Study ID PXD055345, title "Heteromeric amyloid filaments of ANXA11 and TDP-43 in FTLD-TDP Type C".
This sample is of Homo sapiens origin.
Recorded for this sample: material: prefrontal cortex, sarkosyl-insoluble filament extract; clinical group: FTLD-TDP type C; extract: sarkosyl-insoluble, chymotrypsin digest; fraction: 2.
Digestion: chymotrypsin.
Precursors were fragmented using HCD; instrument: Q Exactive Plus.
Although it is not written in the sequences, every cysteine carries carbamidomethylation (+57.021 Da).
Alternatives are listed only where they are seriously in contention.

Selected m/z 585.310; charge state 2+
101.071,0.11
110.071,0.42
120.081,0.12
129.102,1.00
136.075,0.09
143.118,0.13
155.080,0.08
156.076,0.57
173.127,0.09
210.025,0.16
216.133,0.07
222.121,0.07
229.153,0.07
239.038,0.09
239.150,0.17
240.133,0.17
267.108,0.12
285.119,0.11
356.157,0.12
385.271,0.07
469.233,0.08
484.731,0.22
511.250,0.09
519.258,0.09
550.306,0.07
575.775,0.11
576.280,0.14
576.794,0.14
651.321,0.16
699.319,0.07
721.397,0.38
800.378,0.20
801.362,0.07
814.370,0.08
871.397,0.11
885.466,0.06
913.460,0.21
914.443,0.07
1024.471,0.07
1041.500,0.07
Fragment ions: y1 +H 156.076; y2 +E 285.119; y3 +A 356.157; y7 800.378; y8 +I 913.460; y2-18 267.108; b2-18 239.150; b2-17 240.133; parent-17^2+ 576.794; immonium Q 101.071; immonium H 110.071
Possible peptides:
1) KQITTELAEH (firm)
Monoisotopic mass: 1168.6088 Da
Explained intensity: 37%
Backbone bonds with an ion: 5 of 9
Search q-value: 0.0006
Taxon: Homo sapiens
Observed mass: 1168.605 Da
Termini: one end was not made by the enzyme
Order not fixed by the main ion series: K1-Q2, T4-L7